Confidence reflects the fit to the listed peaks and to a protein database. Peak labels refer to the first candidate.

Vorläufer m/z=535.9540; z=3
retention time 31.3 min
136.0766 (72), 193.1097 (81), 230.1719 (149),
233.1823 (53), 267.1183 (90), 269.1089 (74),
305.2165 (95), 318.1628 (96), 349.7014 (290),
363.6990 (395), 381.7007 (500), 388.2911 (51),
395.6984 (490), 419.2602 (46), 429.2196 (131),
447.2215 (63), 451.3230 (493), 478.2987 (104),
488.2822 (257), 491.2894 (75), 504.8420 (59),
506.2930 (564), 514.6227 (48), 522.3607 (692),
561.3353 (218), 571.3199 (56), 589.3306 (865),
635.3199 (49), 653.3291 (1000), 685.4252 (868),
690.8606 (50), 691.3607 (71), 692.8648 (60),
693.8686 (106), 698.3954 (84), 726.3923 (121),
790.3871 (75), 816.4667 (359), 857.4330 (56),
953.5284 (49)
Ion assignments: 451.3230 [y1], 522.3607 [y2], 685.4252 [y3], 816.4667 [y4], 953.5284 [y5], 419.2602 [b2], 506.2930 [b3], 653.3291 [b4], 790.3871 [b5], 395.6984 [b5++], 488.2822 [b3-H2O], 589.3306 [b4-CH4SO], 635.3199 [b4-H2O], 726.3923 [b5-CH4SO], 857.4330 [b6-CH4SO], 478.2987 [a3], 514.6227 [precursor-CH4SO+++], 269.1089 [int(HM)], 136.0766 [immonium Y], 305.2165 [whole tag]
Likeliest peptide: [TMTpro]-GGSM[Oxidation]HMYAK[TMTpro] 99%
Molecular formula: C57[13C]14H114N14[15N]4O19S2
Theoretical neutral mass: 1604.8300 Da
Mass error: +6.3 ppm
Matched intensity: 70%
Bond coverage: 7 of 8
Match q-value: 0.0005
Residues the ladder does not order: G1-G2

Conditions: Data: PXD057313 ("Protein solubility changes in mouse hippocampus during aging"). Species sampled: Mus musculus. Experimental condition: run type: fraction series; material: hippocampus; fraction: 9. Protease for the digest: trypsin. Measured on Orbitrap Exploris 480 (HCD).